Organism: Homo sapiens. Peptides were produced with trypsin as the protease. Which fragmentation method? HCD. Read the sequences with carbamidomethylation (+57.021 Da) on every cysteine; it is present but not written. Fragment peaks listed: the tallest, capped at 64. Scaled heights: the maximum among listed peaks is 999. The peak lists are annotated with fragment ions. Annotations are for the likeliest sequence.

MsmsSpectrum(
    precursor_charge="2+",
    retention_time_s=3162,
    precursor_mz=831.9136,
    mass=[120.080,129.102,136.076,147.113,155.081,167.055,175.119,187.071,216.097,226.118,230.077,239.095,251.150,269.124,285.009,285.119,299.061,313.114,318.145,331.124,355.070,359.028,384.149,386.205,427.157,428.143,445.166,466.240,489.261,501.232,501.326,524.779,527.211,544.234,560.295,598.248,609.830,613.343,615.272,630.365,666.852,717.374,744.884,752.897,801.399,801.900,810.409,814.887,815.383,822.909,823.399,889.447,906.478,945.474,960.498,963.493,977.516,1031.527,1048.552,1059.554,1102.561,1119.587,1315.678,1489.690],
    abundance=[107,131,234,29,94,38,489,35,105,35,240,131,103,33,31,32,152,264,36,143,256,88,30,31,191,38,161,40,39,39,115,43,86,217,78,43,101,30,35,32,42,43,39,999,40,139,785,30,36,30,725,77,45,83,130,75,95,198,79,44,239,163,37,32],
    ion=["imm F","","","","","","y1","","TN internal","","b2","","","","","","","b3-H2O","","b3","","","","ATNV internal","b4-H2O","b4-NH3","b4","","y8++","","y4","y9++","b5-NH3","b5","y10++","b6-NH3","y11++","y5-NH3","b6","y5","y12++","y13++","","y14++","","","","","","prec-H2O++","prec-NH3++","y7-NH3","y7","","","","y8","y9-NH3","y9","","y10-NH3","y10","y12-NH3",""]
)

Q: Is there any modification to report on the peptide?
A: Yes - carbamylation on the N-terminus.

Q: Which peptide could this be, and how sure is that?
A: (+43.01)-DATNVAAAFEEAVRR (very high)

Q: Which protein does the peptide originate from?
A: Ras-related protein Rab-9A (RAB9A, P51151), residues 157 to 171.